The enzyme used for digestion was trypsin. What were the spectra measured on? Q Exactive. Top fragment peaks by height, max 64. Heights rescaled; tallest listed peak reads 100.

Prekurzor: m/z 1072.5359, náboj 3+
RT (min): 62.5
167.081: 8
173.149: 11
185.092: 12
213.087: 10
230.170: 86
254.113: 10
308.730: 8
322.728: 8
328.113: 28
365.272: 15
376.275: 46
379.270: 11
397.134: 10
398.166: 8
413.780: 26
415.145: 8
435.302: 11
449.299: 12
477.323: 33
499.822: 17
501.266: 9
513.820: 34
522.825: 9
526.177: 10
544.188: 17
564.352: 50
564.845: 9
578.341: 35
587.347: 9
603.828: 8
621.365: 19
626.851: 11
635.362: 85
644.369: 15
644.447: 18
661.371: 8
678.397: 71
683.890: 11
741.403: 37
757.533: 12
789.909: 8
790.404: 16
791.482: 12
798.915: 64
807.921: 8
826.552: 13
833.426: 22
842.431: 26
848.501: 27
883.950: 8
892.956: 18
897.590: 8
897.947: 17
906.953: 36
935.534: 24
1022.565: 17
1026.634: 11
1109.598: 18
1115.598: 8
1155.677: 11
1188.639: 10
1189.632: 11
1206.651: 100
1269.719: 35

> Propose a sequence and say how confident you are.
[TMT6plex]-GK[TMT6plex]LS[Phospho]AEENPDDSEVPSSSGINSTK[TMT6plex] [99%]

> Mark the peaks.
internal PS-H2O 167.081, internal PS 185.092, internal PD 213.087, cleaved tag 230.170, b2++ 322.728, internal PDD 328.113, y1 376.275, b3++ 379.270, b4-H3PO4++ 413.780, internal PDDS 415.145, b5-H3PO4++ 449.299, y2 477.323, b6-H3PO4++ 513.820, internal PDDSE 544.188, y3 564.352, b7-H3PO4++ 578.341, y10++ 603.828, b8-H3PO4++ 635.362, b2 644.447, y4-NH3 661.371, y4 678.397, b9-H3PO4++ 683.890, b10-H3PO4++ 741.403, b3 757.533, y5 791.482, b11-H3PO4++ 798.915, b4-H3PO4 826.552, b12-H3PO4++ 842.431, y6 848.501, b5-H3PO4 897.590, b13-H3PO4++ 906.953, y7 935.534, y8 1022.565, b6-H3PO4 1026.634, y9 1109.598, b7-H3PO4 1155.677, y10-H2O 1188.639, y10-NH3 1189.632, y10 1206.651, b8-H3PO4 1269.719

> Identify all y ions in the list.
y1, y2, y3, y4, y5, y6, y7, y8, y9 and y10.

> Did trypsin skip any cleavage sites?
1: after K2.